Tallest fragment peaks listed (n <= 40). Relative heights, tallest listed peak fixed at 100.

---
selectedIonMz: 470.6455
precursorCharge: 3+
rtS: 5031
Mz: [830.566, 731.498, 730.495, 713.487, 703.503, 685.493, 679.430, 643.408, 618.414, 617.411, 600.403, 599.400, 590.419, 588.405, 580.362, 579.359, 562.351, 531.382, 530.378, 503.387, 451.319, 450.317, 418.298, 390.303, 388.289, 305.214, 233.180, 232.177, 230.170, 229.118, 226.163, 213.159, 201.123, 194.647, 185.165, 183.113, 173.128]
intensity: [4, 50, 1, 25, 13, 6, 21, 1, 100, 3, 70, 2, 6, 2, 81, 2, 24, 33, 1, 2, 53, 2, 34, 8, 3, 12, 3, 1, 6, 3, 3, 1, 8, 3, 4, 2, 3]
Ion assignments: 451.32 = y1 +K(+304.21), 226.16 = y1(2+), 580.36 = y2 +E, 679.43 = y3 +V, 418.30 = b1 +(+304.21)-L, 531.38 = b2 +L, 618.41 = b3 +S, 731.50 = b4 +L, 830.57 = b5 +V, 562.35 = y2-18, 600.40 = b3-18, 713.49 = b4-18, 390.30 = a1, 503.39 = a2, 590.42 = a3, 703.50 = a4, 173.13 = int LS-28, 183.11 = int LS-18, 185.17 = int LV-28, 201.12 = int LS, 213.16 = int LV, 229.12 = int VE, 305.21 = intact tag
Potential peptides:
* (+304.21)-LLSLVEK(+304.21) [95%]
* (+304.21)-LLSIVEK(+304.21) [5%]
Leucine and isoleucine cannot be told apart here.
Modifications: a TMTpro tag on the N-terminus and a TMTpro tag on K7; Precursor error: -0.3 ppm; Bond coverage: 6 of 6; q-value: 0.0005; Observed mass: 1408.915 Da; Order not shown by the fragments: none

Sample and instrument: Species of origin: Rattus norvegicus. The sample: material: hippocampus; time: young adult (8 weeks old at start); tmt mix: ethanol gavage and water gavage rats; fraction: 20. The proteins underwent trypsin digestion. Spectra were acquired on Q Exactive HF.